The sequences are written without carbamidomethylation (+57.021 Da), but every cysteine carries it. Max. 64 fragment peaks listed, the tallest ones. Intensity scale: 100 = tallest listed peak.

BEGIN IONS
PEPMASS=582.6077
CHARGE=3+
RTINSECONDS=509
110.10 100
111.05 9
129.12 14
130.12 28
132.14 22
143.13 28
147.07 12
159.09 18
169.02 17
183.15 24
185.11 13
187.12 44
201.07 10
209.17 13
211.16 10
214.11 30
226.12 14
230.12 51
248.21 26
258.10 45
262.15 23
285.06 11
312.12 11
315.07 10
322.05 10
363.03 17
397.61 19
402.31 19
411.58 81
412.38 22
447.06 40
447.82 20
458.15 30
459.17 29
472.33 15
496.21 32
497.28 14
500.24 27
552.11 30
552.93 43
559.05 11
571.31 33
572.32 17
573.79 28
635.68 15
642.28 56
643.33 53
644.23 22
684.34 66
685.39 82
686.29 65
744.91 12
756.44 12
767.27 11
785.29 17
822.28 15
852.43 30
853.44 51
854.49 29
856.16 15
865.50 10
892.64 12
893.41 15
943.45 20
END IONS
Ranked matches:
1) AWAAAATCSAVWHDTK [99%]
Modifications: only the fixed ones
Chemical formula: C77H112N22O23S
Monoisotopic mass: 1744.7991 Da
Matched intensity: 25%
Cleavages seen: 8 of 15
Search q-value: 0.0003
Order not fixed by the main ion series: A1-W2, A3-T7, S9-A10, V11-W12
Interpreted peaks: 147.07 y1 +K, 248.21 y2 +T, 363.03 y3 +D, 500.24 y4 +H, 785.29 y6 +VW, 943.45 y8 +SA, 552.11 y9^2 +C, 744.91 y14^2, 258.10 b2 +AW, 129.12 y1-H2O, 230.12 a2, 402.31 b8^2 or y10^3, 472.33 y8^2 or b10-H2O^2, 110.10 imm. H, 159.09 imm. W

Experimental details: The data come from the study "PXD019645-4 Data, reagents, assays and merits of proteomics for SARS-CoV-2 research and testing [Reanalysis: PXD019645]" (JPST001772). The proteins underwent trypsin digestion. Tandem mass spectra were obtained on Orbitrap Fusion Lumos. Fragment tolerance: 0.5 m/z.